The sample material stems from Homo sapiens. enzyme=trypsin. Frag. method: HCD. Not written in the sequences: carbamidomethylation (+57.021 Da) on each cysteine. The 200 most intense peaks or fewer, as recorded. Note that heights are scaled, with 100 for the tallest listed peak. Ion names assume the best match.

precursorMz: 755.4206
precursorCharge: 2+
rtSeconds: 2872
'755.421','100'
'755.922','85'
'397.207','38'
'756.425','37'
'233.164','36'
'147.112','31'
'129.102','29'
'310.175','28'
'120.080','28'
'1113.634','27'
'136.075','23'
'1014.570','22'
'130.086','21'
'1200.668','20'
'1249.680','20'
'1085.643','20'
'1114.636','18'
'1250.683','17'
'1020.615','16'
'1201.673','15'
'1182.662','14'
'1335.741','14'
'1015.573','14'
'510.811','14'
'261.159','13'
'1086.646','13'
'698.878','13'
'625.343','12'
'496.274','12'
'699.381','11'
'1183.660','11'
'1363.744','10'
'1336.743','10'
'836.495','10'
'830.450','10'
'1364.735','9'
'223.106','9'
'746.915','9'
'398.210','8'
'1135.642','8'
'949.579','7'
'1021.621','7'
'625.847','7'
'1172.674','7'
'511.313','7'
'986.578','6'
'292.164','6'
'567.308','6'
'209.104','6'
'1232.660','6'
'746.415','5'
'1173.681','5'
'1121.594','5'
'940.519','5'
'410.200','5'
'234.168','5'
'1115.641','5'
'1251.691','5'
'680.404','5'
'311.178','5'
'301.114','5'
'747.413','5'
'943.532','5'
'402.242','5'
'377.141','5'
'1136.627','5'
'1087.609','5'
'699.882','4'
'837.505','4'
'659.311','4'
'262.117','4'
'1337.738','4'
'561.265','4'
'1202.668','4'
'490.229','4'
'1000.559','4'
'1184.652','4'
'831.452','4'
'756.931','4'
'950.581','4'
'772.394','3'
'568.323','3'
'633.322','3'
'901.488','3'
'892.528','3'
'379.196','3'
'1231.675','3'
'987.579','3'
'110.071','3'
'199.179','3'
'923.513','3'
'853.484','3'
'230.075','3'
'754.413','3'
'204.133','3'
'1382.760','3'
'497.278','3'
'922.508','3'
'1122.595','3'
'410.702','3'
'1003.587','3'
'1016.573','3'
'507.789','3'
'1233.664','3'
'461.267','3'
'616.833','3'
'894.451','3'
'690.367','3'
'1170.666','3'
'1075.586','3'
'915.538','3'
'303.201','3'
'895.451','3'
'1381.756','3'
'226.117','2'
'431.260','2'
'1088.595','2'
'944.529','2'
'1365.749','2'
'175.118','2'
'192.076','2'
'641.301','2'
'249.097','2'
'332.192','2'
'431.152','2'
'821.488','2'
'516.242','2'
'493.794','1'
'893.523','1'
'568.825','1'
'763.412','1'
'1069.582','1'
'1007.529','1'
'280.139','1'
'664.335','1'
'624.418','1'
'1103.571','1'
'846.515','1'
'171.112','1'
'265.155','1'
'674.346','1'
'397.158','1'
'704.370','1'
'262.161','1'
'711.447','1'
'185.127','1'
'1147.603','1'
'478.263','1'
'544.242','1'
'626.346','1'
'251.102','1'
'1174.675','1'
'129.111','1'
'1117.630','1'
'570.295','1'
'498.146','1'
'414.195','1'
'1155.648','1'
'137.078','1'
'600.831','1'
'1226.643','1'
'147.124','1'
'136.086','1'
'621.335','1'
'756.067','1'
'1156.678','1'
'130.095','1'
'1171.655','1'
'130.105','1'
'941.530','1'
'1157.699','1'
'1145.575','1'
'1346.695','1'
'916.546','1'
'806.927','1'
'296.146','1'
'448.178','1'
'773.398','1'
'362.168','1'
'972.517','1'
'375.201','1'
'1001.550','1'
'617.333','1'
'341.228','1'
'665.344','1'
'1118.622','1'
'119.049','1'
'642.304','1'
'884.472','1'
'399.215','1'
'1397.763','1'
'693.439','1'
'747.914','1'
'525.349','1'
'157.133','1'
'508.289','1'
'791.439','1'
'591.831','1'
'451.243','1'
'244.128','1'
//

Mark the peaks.
147.112 y1; 310.175 y2; 397.207 y3; 496.274 y4; 567.308 y5; 836.495 y7; 949.579 y8; 1020.615 y9; 510.811 y9++; 1135.642 y10; 568.323 y10++; 1249.680 y11; 625.343 y11++; 698.878 y12++; 261.159 b2; 375.201 b3; 490.229 b4; 561.265 b5; 674.346 b6; 830.450 b7; 943.532 b8; 1014.570 b9; 507.789 b9++; 1113.634 b10; 1200.668 b11; 129.102 y1-H2O; 130.086 y1-NH3; 292.164 y2-H2O; 379.196 y3-H2O; 478.263 y4-H2O; 332.192 y6-NH3++; 1003.587 y9-NH3; 1117.630 y10-H2O; 1231.675 y11-H2O; 1232.660 y11-NH3; 616.833 y11-NH3++; 690.367 y12-NH3++; 544.242 b5-NH3; 1182.662 b11-H2O; 591.831 b11-H2O++; 1346.695 b12-NH3; 233.164 a2; 915.538 a8; 986.578 a9; 1085.643 a10; 1172.674 a11; 746.415 parent-H2O++; 746.915 parent-NH3++; 755.421 parent++; 157.133 int AI-CO; 171.112 int AV; 185.127 int AI; 223.106 int SY-CO; 230.075 int ND; 251.102 int SY; 262.117 int FN; 301.114 int NDA; 341.228 int AIR; 377.141 int FND; 414.195 int NDAI; 448.178 int FNDA; 120.080 Imm-F; 129.111 Imm-R; 136.075 Imm-Y; 137.078 Imm-Y isotope; 234.168 a2 isotope; 262.161 b2 isotope; 311.178 y2 isotope; 398.210 y3 isotope; 399.215 y3 2nd isotope; 497.278 y4 isotope; 508.289 b9++ isotope; 511.313 y9++ isotope; 568.825 y10++ isotope; 617.333 y11-NH3++ isotope; 625.847 y11++ isotope; 626.346 y11++ 2nd isotope; 699.381 y12++ isotope; 699.882 y12++ 2nd isotope; 747.413 parent-NH3++ isotope; 747.914 parent-NH3++ 2nd isotope; 755.922 parent++ isotope; 756.425 parent++ 2nd isotope; 756.931 parent++ 3rd isotope; 831.452 b7 isotope; 837.505 y7 isotope; 916.546 a8 isotope; 944.529 b8 isotope; 950.581 y8 isotope; 987.579 a9 isotope; 1015.573 b9 isotope; 1016.573 b9 2nd isotope; 1021.621 y9 isotope; 1086.646 a10 isotope; 1114.636 b10 isotope; 1115.641 b10 2nd isotope; 1173.681 a11 isotope; 1174.675 a11 2nd isotope; 1183.660 b11-H2O isotope; 1201.673 b11 isotope; 1202.668 b11 2nd isotope; 1233.664 y11-NH3 isotope; 1250.683 y11 isotope; 1251.691 y11 2nd isotope

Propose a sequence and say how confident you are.
LFNDAIRLAVSYK [0.99]

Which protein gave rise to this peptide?
Rab-like protein 2A (RABL2A, Q9UBK7), residues 169 to 181; the same sequence is also encoded elsewhere (other genes: 1).

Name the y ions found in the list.
y1, y2, y3, y4, y5, y7, y8, y9, y10, y11 and y12.